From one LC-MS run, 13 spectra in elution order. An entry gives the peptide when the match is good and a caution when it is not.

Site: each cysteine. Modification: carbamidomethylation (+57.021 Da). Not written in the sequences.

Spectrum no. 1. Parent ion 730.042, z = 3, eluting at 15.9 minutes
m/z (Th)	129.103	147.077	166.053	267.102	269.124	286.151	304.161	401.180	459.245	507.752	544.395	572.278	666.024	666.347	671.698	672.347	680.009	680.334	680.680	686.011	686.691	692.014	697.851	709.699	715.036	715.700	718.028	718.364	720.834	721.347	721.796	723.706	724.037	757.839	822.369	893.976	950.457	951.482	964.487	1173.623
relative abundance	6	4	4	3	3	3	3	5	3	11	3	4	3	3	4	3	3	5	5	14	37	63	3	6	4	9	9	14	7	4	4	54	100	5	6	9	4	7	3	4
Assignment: ERDLQTRDEQNEEKKRL isolated at M+1 [fairly high, 90%]
Marked peaks: b2-NH3 (269.124); b2 (286.151); b3 (401.180); b8++ (507.752); y4 (544.395); b9++ (572.278); y16+++ (686.691); p-H2O+++ (723.706); p-NH3+++ (724.037); b12++ (757.839); b13++ (822.369); y14++ (893.976); b15++ (950.457); y15++ (951.482); y9 (1173.623)

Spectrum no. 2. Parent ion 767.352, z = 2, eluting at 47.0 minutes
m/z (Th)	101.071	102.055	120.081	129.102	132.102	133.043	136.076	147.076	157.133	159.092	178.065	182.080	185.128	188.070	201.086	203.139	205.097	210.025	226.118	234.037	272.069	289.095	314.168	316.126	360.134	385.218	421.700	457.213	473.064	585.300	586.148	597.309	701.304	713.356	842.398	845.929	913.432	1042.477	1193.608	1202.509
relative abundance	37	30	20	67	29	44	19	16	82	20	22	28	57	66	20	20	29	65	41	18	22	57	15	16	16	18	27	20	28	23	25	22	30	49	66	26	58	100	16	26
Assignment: RLDEAQEAECQAL isolated at M+1 [high, 99%]
Marked peaks: imm(Q) (101.071); imm(E) (102.055); y1 (132.102); imm(C(cam)) (133.043); y2-H2O (185.128); y2 (203.139); y3-NH3 (314.168); int. CQA (360.134); b3 (385.218); b7++ (421.700); b5 (585.300); b12++ (701.304); b6 (713.356); b7 (842.398); b8 (913.432); b9 (1042.477); b10 (1202.509)

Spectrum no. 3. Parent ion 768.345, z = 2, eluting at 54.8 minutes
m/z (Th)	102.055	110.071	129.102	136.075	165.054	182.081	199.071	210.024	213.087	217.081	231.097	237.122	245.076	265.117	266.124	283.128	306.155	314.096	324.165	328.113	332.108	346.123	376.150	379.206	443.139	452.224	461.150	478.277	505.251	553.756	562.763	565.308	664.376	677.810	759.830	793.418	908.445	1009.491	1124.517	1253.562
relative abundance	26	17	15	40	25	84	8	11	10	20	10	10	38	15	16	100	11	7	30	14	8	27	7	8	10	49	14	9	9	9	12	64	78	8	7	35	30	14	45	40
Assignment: SVHQLVEN[Deamidated]TDETY [high, 99%]
Marked peaks: imm(E) (102.055); imm(H) (110.071); imm(Y) (136.075); y1 (182.081); int. N[Deamidated]T-H2O (199.071); int. ET-H2O (213.087); int. N[Deamidated]T (217.081); int. ET (231.097); int. EN[Deamidated] (245.076); y2-H2O (265.117); int. HQ (266.124); y2 (283.128); b3-H2O (306.155); int. N[Deamidated]TD-H2O (314.096); b3 (324.165); int. EN[Deamidated]T-H2O (328.113); int. N[Deamidated]TD (332.108); int. EN[Deamidated]T (346.123); int. HQL (379.206); b4 (452.224); int. EN[Deamidated]TD (461.150); int. VHQL (478.277); b9++ (505.251); b10-H2O++ (553.756); b10++ (562.763); b5 (565.308); b6 (664.376); b12++ (677.810); p-NH3++ (759.830); b7 (793.418); b8 (908.445); b9 (1009.491); b10 (1124.517); b11 (1253.562)

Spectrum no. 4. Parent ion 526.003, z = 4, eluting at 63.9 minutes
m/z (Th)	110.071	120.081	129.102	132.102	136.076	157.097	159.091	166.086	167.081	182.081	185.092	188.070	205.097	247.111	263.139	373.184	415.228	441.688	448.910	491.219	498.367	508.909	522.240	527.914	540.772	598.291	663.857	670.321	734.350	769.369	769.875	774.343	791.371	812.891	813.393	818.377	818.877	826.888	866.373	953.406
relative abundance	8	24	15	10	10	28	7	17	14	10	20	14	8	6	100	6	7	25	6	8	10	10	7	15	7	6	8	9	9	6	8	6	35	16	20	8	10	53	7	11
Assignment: DCRKNVLGHMQQGGAPSPF isolated at M+2 [fairly high, 90%]
Marked peaks: imm(H) (110.071); imm(F) (120.081); int. PS-CO (157.097); y1 (166.086); int. PS-H2O (167.081); int. PS (185.092); y2 (263.139); b13+++ (508.909); b14+++ (527.914); b9++ (540.772); b11++ (670.321); b12++ (734.350); b14++ (791.371); b15-NH3++ (818.377); b15-NH3++ isotope (818.877); b15++ (826.888)

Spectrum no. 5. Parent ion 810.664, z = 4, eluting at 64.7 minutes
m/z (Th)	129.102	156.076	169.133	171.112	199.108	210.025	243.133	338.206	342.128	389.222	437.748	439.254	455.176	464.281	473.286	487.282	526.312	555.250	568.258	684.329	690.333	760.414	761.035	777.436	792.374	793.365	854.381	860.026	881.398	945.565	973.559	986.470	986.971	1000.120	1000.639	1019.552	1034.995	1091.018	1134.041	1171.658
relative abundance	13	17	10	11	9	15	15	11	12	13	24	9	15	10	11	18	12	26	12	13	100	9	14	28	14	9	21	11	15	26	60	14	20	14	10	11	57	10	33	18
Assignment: QLRQPPGPVPTPPLPSERAEHTPMAPGGSTH [fairly high, 90%]
Marked peaks: y1 (156.076); int. PT-CO (171.112); int. PT (199.108); b7++ (389.222); b8++ (437.748); b9++ (487.282); b4 (526.312); y6 (555.250); y20+++ (690.333); b7-NH3 (760.414); b7 (777.436); y9 (854.381); y17++ (881.398); a9 (945.565); b9 (973.559); y19++ (986.470); y19++ isotope (986.971); y20++ (1034.995); y22++ (1134.041); b11 (1171.658)

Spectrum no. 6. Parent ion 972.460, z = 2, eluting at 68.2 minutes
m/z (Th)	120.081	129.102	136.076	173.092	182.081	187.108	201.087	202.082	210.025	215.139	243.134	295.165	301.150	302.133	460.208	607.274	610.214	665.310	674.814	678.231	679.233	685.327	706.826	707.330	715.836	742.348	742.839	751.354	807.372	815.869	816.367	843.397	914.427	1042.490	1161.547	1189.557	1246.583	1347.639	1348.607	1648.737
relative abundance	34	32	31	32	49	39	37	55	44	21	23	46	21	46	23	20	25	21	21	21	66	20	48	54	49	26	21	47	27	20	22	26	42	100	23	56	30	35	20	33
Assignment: SNVQEREAQFGTTAEIY isolated at M+1 [high, 99%]
Marked peaks: imm(F) (120.081); imm(Y) (136.076); int. TA (173.092); y1 (182.081); int. EA (201.087); b2 (202.082); int. EI-CO (215.139); int. EI (243.134); y2 (295.165); b3 (301.150); int. TAE (302.133); b12-H2O++ (665.310); b13-H2O++ (715.836); b14-H2O++ (751.354); b15-H2O++ (815.869); b15-NH3++ (816.367); b7 (843.397); b8 (914.427); b9 (1042.490); b10 (1189.557); b11 (1246.583); b12 (1347.639); b15 (1648.737)

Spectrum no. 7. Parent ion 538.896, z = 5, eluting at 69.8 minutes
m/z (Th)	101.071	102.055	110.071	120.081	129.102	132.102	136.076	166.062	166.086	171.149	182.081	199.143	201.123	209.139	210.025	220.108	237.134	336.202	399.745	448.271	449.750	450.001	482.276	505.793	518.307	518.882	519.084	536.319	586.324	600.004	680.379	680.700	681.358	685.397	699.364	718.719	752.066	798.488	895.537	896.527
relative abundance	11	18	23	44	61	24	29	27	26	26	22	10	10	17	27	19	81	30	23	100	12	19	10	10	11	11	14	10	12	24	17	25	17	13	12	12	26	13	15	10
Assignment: VHVVTLEDMREIEKNPPAQGKKGL isolated at M+2 [medium, 80%] / VHVVTLEDMREIEKN[Deamidated]PPAQGKKGL isolated at M+1 [very low, 5%]
Either deamidation, or the instrument picked a heavier isotope.
Marked peaks (best match): imm(Q) (101.071); imm(E) (102.055); imm(H) (110.071); y1 (132.102); int. VV-CO (171.149); int. VV (199.143); int. VT (201.123); a2 (209.139); b2 (237.134); b3 (336.202); y8++ (399.745); y9++ (448.271); int. PAQGK (482.276); b5-H2O (518.307); b5 (536.319); y20+++ (752.066); y8 (798.488); y9 (895.537)

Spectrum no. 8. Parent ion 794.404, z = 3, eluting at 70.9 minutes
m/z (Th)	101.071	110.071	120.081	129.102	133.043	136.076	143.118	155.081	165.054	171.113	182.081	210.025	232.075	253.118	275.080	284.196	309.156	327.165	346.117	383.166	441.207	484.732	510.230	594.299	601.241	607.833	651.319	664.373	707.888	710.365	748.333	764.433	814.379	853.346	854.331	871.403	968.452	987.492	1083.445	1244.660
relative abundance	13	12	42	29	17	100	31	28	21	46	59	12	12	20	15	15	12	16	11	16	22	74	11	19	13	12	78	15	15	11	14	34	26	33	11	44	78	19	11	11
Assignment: AVICSEKQAKVISLPTQNCAY isolated at M+1 [fairly high, 90%]
Marked peaks: imm(Q) (101.071); imm(C(cam)) (133.043); imm(Y) (136.076); a2 (143.118); b2 (171.113); y1 (182.081); y2 (253.118); b3 (284.196); int. PTQ-H2O (309.156); int. PTQ (327.165); int. NCA (346.117); int. PTQN (441.207); int. PTQNC (601.241); b11++ (607.833); b12++ (664.373); b13++ (707.888); b14++ (764.433); y7 (853.346); b9 (987.492)

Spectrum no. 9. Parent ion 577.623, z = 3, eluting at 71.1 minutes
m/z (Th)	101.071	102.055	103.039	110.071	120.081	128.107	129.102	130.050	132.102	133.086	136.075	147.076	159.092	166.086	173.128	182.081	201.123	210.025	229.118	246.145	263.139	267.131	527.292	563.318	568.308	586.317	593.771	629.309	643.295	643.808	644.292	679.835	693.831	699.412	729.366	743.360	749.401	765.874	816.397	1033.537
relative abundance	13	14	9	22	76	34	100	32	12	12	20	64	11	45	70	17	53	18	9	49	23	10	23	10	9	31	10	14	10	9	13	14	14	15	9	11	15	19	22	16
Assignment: VTFDDHDTVDKIVVQ [fairly high, 90%]
Marked peaks: imm(Q) (101.071); imm(H) (110.071); imm(F) (120.081); y1-NH3 (130.050); y1 (147.076); a2 (173.128); b2 (201.123); y2-NH3 (229.118); y2 (246.145); y10-H2O++ (568.308); b12++ (693.831); b13++ (743.360); y13++ (765.874); y14++ (816.397)

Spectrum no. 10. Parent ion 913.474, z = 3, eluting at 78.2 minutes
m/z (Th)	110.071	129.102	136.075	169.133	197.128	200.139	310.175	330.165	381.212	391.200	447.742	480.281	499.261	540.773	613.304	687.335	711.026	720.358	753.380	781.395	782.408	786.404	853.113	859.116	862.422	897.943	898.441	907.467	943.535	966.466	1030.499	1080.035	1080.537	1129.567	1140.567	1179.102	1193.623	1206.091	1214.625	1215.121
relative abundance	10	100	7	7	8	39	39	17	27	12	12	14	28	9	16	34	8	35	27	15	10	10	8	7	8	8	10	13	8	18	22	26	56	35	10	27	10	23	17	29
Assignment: RNIDNPALADIYTEHAHQVVVAKY isolated at M+1 [high, 99%]
Marked peaks: imm(H) (110.071); imm(Y) (136.075); int. AK (200.139); y2 (310.175); y3 (381.212); b7++ (391.200); b8++ (447.742); y4 (480.281); b4 (499.261); b10++ (540.773); b5 (613.304); b7 (781.395); b15++ (862.422); b16++ (897.943); b16++ isotope (898.441); p-NH3+++ (907.467); y8 (943.535); b17++ (966.466); b18++ (1030.499); b19++ (1080.035); b10 (1080.537); b20++ (1129.567); b21++ (1179.102); b11 (1193.623); b22++ (1214.625); b22++ isotope (1215.121)

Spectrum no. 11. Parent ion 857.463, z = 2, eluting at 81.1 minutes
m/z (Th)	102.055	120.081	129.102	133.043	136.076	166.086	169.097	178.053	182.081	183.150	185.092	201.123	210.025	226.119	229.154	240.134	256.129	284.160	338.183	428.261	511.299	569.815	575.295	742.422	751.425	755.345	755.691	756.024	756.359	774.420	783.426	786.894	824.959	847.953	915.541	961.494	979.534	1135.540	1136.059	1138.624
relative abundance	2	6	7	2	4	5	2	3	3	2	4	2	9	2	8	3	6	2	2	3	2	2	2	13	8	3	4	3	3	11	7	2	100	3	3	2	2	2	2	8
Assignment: SLARM[Oxidation]PPPLPTRVDF isolated at M+1 [fairly high, 90%]
Marked peaks: imm(F) (120.081); y1 (166.086); b2 (201.123); b4 (428.261); b5-CH4SO (511.299); y10++ (569.815); b5 (575.295); b14++ (774.420); p-CH4SO++ (824.959); p-H2O++ (847.953); b9-CH4SO (915.541); b9 (979.534); y10 (1138.624)

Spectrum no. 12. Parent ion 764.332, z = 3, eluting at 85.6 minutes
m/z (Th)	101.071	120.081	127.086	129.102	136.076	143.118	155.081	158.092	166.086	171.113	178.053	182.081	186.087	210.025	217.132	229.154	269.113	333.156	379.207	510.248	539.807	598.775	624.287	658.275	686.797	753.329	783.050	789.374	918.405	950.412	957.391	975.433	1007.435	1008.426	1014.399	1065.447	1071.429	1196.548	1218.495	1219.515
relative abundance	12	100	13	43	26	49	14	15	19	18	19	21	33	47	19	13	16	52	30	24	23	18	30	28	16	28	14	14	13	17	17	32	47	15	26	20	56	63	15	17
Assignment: GINKMGGMEGPFGGGM[Oxidation]ENMGRF isolated at M+1 [high, 99%]
Marked peaks: imm(F) (120.081); int. GP-CO (127.086); a2 (143.118); int. GP (155.081); y1 (166.086); b2 (171.113); y3 (379.207); y4 (510.248); y5 (624.287); y12++ (658.275); y13++ (686.797); y6 (753.329); b8 (789.374); b9 (918.405); y9-CH4SO (950.412); y8 (957.391); b10 (975.433); y10-CH4SO (1007.435); y9 (1014.399); y10 (1071.429); y11 (1218.495)

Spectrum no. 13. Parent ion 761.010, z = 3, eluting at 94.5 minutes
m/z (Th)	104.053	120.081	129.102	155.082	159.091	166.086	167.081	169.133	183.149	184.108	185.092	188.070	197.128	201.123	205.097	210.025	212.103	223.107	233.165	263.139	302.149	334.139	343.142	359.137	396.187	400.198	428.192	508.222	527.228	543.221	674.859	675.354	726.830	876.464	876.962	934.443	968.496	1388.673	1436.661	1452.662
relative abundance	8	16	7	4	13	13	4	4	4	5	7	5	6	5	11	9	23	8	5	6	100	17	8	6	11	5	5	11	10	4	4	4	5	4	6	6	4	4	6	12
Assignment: VPISGWHGDNM[Oxidation]LEPSPNMPW isolated at M+1 [low, 50%] / VPISGWHGDNM[Oxidation]LEPSPN[Deamidated]MPW [very low, 5%]
Either deamidation, or the instrument picked a heavier isotope.
Marked peaks (best match): imm(M) (104.053); imm(W) (159.091); int. PS-H2O (167.081); a2 (169.133); int. PN-CO (184.108); int. PS (185.092); b2 (197.128); int. IS (201.123); y1 (205.097); int. PN (212.103); y2 (302.149); int. PNM (343.142); int. PSPN (396.187); int. PSPNM (527.228); b13++ (726.830); b13 (1452.662)

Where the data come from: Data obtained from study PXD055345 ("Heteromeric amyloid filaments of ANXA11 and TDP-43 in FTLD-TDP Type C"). Sample species: Homo sapiens. The sample: material: prefrontal cortex, sarkosyl-insoluble filament extract; clinical group: FTLD-TDP type C; extract: sarkosyl-insoluble, chymotrypsin digest; fraction: 1. The proteins had been digested by chymotrypsin. Instrument and fragmentation method: Q Exactive Plus, HCD.